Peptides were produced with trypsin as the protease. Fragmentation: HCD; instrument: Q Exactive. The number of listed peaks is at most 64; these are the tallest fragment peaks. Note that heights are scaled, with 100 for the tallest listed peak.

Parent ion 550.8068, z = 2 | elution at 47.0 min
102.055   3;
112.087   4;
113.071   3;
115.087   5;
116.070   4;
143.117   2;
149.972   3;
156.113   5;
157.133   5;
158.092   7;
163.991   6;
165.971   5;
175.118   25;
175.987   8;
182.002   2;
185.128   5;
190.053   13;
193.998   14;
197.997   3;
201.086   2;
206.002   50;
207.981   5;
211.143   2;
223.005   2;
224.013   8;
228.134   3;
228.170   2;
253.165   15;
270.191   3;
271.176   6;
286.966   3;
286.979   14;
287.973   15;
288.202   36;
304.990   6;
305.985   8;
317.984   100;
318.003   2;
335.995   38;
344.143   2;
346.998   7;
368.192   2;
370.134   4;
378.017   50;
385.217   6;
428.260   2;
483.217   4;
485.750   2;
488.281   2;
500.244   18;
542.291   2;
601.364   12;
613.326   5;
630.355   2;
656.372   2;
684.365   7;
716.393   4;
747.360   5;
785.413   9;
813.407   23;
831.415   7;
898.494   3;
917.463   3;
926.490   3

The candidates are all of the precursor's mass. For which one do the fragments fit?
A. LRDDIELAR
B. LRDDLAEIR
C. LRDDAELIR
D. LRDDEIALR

B - LRDDLAEIR. How many b and y ions does each candidate match? 10 for A, 13 for B, 10 for C and 10 for D.

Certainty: 0.99
Peaks accounted for: 175.118: y(1) +R, 288.202: y(2) +I, 488.281: y(4) +AE, 601.364: y(5) +L, 716.393: y(6) +D, 831.415: y(7) +D, 270.191: b(2) +LR, 385.217: b(3) +D, 500.244: b(4) +D, 613.326: b(5) +L, 684.365: b(6) +A, 813.407: b(7) +E, 926.490: b(8) +I, 158.092: y(1)-NH3, 271.176: y(2)-NH3, 485.750: y(8)-NH3^2, 253.165: b(2)-NH3, 368.192: b(3)-NH3, 483.217: b(4)-NH3, 656.372: a(6), 785.413: a(7), 898.494: a(8), 542.291: p-NH3^2, 344.143: DDL internal, 102.055: imm(E), 112.087: imm(R-NH3)